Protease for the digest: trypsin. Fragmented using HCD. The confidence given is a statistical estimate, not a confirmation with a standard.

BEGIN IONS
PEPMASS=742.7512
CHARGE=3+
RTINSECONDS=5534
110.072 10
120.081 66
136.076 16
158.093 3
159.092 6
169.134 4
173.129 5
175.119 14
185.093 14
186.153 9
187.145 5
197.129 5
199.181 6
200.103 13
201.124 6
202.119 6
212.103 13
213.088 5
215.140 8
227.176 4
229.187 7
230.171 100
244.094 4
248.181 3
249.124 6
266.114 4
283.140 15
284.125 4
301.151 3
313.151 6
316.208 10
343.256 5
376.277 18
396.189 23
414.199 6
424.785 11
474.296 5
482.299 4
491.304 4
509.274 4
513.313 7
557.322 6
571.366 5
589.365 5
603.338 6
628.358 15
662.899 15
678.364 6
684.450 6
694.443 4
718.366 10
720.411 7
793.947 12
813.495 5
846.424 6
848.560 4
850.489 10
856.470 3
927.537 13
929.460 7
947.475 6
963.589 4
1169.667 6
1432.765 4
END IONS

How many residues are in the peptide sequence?
15 amino acid residues.

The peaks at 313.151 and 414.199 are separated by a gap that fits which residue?
Peak-to-peak difference 101.048; matches threonine (T), residue mass 101.048.

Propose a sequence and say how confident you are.
[+42.0106]-AAQTILFDFTLDK[+229.1629]DK[+229.1629] - near certain

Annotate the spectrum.
mz,ion
120.081,immonium F
185.093,b(2)
230.171,tag ion
283.140,internal AQT-H2O
301.151,internal AQT
313.151,b(3)
376.277,y(1)
396.189,b(4)-H2O
414.199,b(4)
424.785,y(3)++
482.299,y(4)++
491.304,y(2)
509.274,b(5)-H2O
589.365,y(6)++
662.899,y(7)++
720.411,y(8)++
793.947,y(9)++
848.560,y(3)
850.489,y(10)++
963.589,y(4)

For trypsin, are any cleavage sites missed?
Missed cleavage count: 1; located after K13.

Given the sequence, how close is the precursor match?
With a calculated m/z of 742.7523, the error comes to -1.4 ppm.